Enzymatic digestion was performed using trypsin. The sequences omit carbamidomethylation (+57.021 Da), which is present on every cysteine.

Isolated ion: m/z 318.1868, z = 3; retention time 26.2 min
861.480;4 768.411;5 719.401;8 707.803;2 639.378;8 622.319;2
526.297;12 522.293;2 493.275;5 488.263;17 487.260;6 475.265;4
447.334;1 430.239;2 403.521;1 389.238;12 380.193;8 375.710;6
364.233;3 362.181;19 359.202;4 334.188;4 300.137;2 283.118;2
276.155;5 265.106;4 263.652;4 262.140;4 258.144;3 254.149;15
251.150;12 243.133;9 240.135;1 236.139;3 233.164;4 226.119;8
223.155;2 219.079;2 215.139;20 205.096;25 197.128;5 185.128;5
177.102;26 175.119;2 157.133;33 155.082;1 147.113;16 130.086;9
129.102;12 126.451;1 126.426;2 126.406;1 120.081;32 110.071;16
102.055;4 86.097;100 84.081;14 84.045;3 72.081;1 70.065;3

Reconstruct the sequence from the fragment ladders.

The precursor ion (m/z 318.1868, charge 3+) has a neutral mass of 951.539 Da.

y ions in order from the C-terminus, measured from water plus a proton (19.018):
y1 147.113: +128.095 = K
y2 276.155: +129.042 = E
y3 389.238: +113.083 = L/I
y4 526.297: +137.059 = H
y5 639.378: +113.081 = L/I
Gap from the last y ion to MH+: 313.17 = a gap, left open

Reading, N- to C-terminus: (313.17 Da)LHLEK (unresolved stretches are given as masses). L is written for L/I.

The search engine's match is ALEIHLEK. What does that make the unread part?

ALE weighs 313.164, for the gap of 313.17.
Peptide mass: 951.539 Da (calculated).

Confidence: confident, 99%
Marked peaks: 147.113 = y1 | 276.155 = y2 | 389.238 = y3 | 526.297 = y4 | 263.652 = y4^2 | 639.378 = y5 | 185.128 = b2 | 129.102 = y1-18 | 130.086 = y1-17 | 258.144 = y2-18 | 375.710 = y6-18^2 | 157.133 = a2 | 215.139 = LE-28 internal | 223.155 = IH-28 internal | 243.133 = LE internal | 251.150 = IH internal | 362.181 = EIH-18 internal | 364.233 = IHL internal | 380.193 = EIH internal | 493.275 = LEIH internal | 84.045 = Imm-E-18 | 84.081 = Imm-K-17 | 86.097 = Imm-L/I | 102.055 = Imm-E | 110.071 = Imm-H